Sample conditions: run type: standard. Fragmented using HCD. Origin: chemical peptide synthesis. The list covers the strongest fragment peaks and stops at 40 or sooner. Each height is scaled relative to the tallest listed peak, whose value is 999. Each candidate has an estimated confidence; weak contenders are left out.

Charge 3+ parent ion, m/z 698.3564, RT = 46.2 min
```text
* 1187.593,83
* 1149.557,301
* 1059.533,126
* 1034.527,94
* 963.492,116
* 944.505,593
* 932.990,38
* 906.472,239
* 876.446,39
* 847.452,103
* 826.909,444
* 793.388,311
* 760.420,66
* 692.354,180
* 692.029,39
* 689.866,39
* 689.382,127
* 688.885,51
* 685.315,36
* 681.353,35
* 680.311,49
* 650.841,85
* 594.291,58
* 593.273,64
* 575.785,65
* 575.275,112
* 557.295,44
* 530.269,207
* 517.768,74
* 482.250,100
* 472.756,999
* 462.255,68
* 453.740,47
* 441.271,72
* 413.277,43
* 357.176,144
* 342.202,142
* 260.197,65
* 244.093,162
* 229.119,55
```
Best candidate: KDWYSILGADPSANISDLK, firm, 99%
Modifications: none
Formula: C94H145N23O31
Explained intensity: 77%
Cleavages seen: 11 of 18
Precursor neutral mass: 2092.047 Da
Order not shown by the fragments: K1-Y4, S5-I6, N14-I15, S16-D17, L18-K19
Assignments: 472.756 y9++; 944.505 y9; 793.388 b6; 1149.557 b10; 906.472 b7; 530.269 y10++; 692.354 p-H2O+++; 244.093 int GAD; 357.176 int LGAD; 689.382 y6; 1059.533 y10; 963.492 b8; 847.452 y8; 482.250 b8++; 1034.527 b9; 650.841 y13++; 1187.593 y12; 517.768 b9++; 462.255 y4; 760.420 y7; 260.197 y2; 593.273 b4; 229.119 int DL; 453.740 b7++